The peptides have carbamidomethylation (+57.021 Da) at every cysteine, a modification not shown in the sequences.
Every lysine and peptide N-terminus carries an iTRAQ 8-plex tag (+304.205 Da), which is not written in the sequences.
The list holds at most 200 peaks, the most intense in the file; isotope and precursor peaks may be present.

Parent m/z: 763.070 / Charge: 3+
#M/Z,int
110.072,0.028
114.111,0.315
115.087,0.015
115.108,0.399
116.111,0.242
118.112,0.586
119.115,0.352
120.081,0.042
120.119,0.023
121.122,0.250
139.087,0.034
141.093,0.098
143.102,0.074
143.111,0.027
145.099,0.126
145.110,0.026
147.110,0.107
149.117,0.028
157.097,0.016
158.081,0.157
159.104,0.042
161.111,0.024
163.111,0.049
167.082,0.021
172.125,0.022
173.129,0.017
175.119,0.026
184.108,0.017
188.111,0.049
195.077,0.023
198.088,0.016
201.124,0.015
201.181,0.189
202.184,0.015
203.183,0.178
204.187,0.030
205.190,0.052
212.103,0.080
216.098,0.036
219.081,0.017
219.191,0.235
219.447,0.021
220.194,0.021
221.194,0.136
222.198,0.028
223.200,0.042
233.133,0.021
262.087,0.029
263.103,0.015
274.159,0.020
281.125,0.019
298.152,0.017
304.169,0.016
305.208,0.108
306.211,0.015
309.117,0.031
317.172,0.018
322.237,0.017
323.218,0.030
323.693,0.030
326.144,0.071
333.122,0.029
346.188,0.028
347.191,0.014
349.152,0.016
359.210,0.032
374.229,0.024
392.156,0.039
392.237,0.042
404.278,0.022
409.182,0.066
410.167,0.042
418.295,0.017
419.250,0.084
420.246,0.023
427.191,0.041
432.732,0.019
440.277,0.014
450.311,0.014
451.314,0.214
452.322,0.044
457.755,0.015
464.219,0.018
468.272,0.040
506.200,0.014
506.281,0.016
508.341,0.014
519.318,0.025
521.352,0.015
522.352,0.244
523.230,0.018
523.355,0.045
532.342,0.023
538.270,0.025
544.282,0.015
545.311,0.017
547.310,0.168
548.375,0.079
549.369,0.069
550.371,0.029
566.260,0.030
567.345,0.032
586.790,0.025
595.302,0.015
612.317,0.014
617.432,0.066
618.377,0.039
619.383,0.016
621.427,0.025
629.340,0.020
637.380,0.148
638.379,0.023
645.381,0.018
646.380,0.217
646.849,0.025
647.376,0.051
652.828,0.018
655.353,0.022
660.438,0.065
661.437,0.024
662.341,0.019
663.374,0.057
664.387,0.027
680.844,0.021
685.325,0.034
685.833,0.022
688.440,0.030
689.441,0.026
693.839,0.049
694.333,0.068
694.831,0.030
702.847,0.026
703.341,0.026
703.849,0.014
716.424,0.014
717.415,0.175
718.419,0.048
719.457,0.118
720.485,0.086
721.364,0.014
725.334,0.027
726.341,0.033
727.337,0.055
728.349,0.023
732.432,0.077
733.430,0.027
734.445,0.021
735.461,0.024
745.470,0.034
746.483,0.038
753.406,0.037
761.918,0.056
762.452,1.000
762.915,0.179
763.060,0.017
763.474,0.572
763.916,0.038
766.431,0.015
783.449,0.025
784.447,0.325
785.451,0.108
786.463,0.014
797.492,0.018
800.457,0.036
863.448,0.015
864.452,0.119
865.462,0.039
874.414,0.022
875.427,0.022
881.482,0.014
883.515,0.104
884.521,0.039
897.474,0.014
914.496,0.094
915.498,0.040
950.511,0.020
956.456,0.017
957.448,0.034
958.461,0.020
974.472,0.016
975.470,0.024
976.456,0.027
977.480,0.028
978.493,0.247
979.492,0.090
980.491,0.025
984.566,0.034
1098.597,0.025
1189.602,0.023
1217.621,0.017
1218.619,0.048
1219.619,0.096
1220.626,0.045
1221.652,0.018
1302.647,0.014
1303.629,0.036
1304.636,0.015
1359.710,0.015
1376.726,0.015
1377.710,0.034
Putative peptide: NQVAM[+15.9949]NPNNTVFDAK
Match probability: 99%
Also possible: n/a
PTMs: oxidation on M5 | Chemical formula: C84[13C]14H159N27[15N]2O31S | Matched intensity: 41% | Backbone bonds with an ion: 13 of 14
Fragment ions:
mz,ion
114.111,tag reporter
115.108,tag reporter
116.111,tag reporter
118.112,tag reporter
119.115,tag reporter
120.119,tag reporter
121.122,tag reporter
326.144,internal NPN
333.122,internal AM[+15.9949]N
419.250,b1
427.191,internal PNNT
451.314,y1
452.322,y1+i
519.318,a2
522.352,y2
523.355,y2+i
547.310,b2
637.380,y3
638.379,y3+i
646.380,b3
655.353,y9^2
717.415,b4
718.419,b4+i
766.431,y4-H2O
784.447,y4
785.451,y4+i
800.457,b5-CH4SO
864.452,b5
865.462,b5+i
883.515,y5
884.521,y5+i
914.496,b6-CH4SO
915.498,b6-CH4SO+i
978.493,b6
979.492,b6+i
980.491,b6+2i
984.566,y6
1098.597,y7
1303.629,b9
1304.636,b9+i

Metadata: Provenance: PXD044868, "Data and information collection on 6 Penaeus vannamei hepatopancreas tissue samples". The sample is from Penaeus vannamei. Protease: trypsin. Which instrument? Q Exactive HF.